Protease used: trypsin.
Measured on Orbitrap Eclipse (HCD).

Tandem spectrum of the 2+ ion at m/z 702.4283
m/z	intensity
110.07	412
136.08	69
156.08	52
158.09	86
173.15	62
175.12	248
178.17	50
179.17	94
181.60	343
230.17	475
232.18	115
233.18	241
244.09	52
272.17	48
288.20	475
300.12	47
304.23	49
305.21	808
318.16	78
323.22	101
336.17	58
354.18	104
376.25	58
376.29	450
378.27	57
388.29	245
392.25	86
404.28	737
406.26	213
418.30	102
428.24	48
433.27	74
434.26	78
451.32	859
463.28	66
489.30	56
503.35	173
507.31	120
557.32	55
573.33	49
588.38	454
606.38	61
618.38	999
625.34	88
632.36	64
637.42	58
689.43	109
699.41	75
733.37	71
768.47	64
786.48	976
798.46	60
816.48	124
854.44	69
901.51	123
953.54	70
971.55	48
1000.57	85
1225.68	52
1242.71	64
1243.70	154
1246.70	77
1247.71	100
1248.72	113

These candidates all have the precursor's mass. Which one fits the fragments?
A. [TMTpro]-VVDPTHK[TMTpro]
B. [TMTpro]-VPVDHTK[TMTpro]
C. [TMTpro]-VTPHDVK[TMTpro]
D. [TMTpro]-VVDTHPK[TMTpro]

[TMTpro]-VVDPTHK[TMTpro], choice A. b and y ions matched in the spectrum: 11 for A, 5 for B, 4 for C and 8 for D.

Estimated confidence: 0.99
Assigned peaks: 110.07 imm(H) | 305.21 intact tag | 318.16 internal-PTH-H2O | 336.17 internal-PTH | 376.29 a1 | 404.28 b1 | 451.32 y1 | 503.35 b2 | 588.38 y2 | 618.38 b3 | 689.43 y3 | 768.47 y4-H2O | 786.48 y4 | 798.46 b5-H2O | 816.48 b5 | 901.51 y5 | 953.54 b6 | 1000.57 y6